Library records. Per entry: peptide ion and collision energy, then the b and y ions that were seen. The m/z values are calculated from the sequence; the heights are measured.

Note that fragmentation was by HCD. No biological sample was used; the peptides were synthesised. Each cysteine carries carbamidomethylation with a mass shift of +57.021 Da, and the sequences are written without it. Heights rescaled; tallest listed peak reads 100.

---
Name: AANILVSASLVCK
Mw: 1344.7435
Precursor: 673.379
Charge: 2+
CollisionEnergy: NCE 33
mz: [143.081, 147.113, 257.124, 307.143, 370.208, 406.212, 483.293, 519.296, 582.361, 606.328, 669.393, 677.365, 740.430, 764.397, 827.462, 863.466, 976.550, 1089.634, 1203.677]
intensity: [15, 7, 100, 57, 49, 25, 14, 9, 4, 17, 1, 15, 1, 57, 3, 64, 56, 6, 1]
annotation: ["b(2)", "y(1)", "b(3)", "y(2)", "b(4)", "y(3)", "b(5)", "y(4)", "b(6)", "y(5)", "b(7)", "y(6)", "b(8)", "y(7)", "b(9)", "y(8)", "y(9)", "y(10)", "y(11)"]

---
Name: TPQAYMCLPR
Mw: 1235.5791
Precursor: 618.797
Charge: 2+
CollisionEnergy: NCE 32
mz: [175.119, 199.108, 272.172, 327.166, 338.667, 385.256, 398.203, 420.199, 519.747, 545.286, 561.267, 568.273, 676.327, 839.390, 910.427, 1038.486, 1135.539]
intensity: [12, 15, 20, 7, 2, 9, 12, 2, 3, 26, 4, 44, 45, 72, 100, 53, 4]
annotation: ["y(1)", "b(2)", "y(2)", "b(3)", "y(5) 2+", "y(3)", "b(4)", "y(6) 2+", "y(8) 2+", "y(4)", "b(5)", "y(9) 2+", "y(5)", "y(6)", "y(7)", "y(8)", "y(9)"]

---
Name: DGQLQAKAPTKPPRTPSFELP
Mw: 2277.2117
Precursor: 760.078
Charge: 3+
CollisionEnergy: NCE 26
mz: [116.071, 229.155, 301.114, 414.198, 542.257, 569.814, 570.806, 613.294, 618.341, 812.426, 868.988, 933.018, 961.018, 989.560, 1025.539, 1043.552, 1082.081, 1082.100, 1138.621, 1140.605]
intensity: [67, 16, 8, 4, 2, 2, 9, 3, 2, 8, 4, 4, 3, 2, 86, 2, 100, 100, 4, 5]
annotation: ["y(1)", "y(2)", "b(3)", "b(4)", "b(5)", "b(11) 2+", "y(10) 2+", "b(6)", "b(12) 2+", "b(8)", "y(16) 2+", "y(17) 2+", "b(18) 2+", "y(18) 2+", "b(19) 2+", "y(9)", "b(20) 2+", "y(20) 2+", "b(11)", "y(10)"]